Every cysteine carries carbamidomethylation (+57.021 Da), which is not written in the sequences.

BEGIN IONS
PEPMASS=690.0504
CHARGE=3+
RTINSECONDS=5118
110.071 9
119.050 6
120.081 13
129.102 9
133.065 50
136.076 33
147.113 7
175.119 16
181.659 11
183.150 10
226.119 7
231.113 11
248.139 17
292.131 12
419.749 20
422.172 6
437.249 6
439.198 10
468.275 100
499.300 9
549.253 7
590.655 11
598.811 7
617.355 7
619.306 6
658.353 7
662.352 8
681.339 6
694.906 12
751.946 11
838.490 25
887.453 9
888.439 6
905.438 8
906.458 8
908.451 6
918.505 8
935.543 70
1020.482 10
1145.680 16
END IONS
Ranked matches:
1. QFYQLGVSPIPPNKPNIR (confidence 0.90)
Mods: none; Matched intensity: 60%; Bond coverage: 7 of 17; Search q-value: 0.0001; From protein: Protein translocase subunit SecA 2 (secA2, P9WGP3); Location: 426-443; Protein's organism: Mycobacterium tuberculosis; Measured neutral mass: 2067.129 Da
Labelled peaks: {"120.08": "imm(F)", "136.08": "imm(Y)", "175.12": "y1", "248.14": "a2", "292.13": "internal-YQ", "419.75": "y7 2+", "422.17": "b3-NH3", "437.25": "internal-PPNK", "439.20": "b3", "468.28": "y8 2+", "499.30": "y4", "694.91": "y13 2+", "838.49": "y7", "935.54": "y8", "1145.68": "y10"}

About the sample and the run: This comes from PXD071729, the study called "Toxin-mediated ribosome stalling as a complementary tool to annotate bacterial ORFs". The sample was obtained from Mycobacterium tuberculosis H37Rv. The enzyme used for digestion was trypsin. Tandem mass spectra were obtained on Orbitrap Eclipse.